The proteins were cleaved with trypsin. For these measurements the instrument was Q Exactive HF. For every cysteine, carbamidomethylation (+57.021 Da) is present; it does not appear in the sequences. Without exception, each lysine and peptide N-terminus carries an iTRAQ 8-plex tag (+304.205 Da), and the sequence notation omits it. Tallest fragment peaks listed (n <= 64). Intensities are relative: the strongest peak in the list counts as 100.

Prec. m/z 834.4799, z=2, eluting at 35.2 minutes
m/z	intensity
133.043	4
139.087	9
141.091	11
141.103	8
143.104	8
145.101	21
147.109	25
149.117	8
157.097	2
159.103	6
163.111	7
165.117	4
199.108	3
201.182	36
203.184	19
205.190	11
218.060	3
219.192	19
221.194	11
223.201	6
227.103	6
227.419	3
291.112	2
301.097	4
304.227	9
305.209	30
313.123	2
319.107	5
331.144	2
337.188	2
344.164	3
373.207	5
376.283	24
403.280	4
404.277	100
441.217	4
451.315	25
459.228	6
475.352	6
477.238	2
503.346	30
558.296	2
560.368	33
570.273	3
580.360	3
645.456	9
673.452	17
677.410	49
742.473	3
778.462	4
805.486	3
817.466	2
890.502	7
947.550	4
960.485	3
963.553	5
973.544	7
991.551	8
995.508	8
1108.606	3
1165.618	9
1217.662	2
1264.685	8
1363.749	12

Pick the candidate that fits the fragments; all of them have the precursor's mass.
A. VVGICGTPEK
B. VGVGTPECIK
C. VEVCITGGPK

A = VVGICGTPEK. A count of matched b and y ions gives 15 for A, 6 for B and 4 for C.

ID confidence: near certain
Assigned peaks: 451.315 [y1 +K] | 580.360 [y2 +E] | 677.410 [y3 +P] | 778.462 [y4 +T] | 995.508 [y6 +CG] | 1108.606 [y7 +I] | 1165.618 [y8 +G] | 1264.685 [y9 +V] | 404.277 [b1 +V] | 503.346 [b2 +V] | 560.368 [b3 +G] | 673.452 [b4 +I] | 890.502 [b6 +CG] | 991.551 [b7 +T] | 1217.662 [b9 +PE] | 817.466 [y5-H2O] | 973.544 [b7-H2O] | 376.283 [a1] | 475.352 [a2] | 645.456 [a4] | 963.553 [a7] | 157.097 [VG internal] | 199.108 [TP internal] | 218.060 [CG internal] | 227.103 [PE internal] | 301.097 [CGT-H2O internal] | 319.107 [CGT internal] | 331.144 [GIC internal] | 133.043 [immonium C(cam)] | 305.209 [whole tag]